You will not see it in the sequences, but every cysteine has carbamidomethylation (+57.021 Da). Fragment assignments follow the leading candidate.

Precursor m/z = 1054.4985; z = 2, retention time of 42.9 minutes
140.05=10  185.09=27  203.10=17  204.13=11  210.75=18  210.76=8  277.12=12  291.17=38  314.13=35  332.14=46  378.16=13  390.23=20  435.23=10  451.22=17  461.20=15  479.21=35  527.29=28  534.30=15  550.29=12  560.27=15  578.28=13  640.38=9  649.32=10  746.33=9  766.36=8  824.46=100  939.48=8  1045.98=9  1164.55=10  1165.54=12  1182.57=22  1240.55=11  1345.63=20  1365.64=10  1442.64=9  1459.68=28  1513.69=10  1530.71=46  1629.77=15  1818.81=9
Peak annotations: {"204.13": "y2 +GK", "291.17": "y3 +S", "390.23": "y4 +V", "527.29": "y5 +H", "640.38": "y6 +L", "824.46": "y8 +PS", "939.48": "y9 +D", "1182.57": "y11 +EN", "1345.63": "y12 +Y", "1459.68": "y13 +N", "1530.71": "y14 +A", "203.10": "b2 +TT", "332.14": "b3 +E", "479.21": "b4 +F", "578.28": "b5 +V", "649.32": "b6 +A", "1165.54": "y11-NH3", "1442.64": "y13-NH3", "1513.69": "y14-NH3", "185.09": "b2-H2O", "314.13": "b3-H2O", "461.20": "b4-H2O", "560.27": "b5-H2O", "746.33": "b7-NH3", "451.22": "a4", "550.29": "a5", "1045.98": "parent-NH3^2", "277.12": "int(EF)", "378.16": "int(TEF)", "435.23": "int(PSLH)", "534.30": "int(PSLHV)"}
Potential peptides:
1. TTEFVANYENDPSLHVSGK [0.99]
Molecular formula: C92H138N24O33
Monoisotopic mass: 2106.9858 Da
Precursor error: -1.6 ppm
Intensity explained: 87%
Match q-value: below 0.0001
Precursor neutral mass: 2106.982 Da

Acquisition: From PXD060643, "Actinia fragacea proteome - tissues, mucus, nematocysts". Biological source: Actinia fragacea. The sample: material: nematocysts; extract: SDT buffer protein extract, trypsin digest. Enzyme used for proteolysis: trypsin. Spectrometer: Q Exactive HF.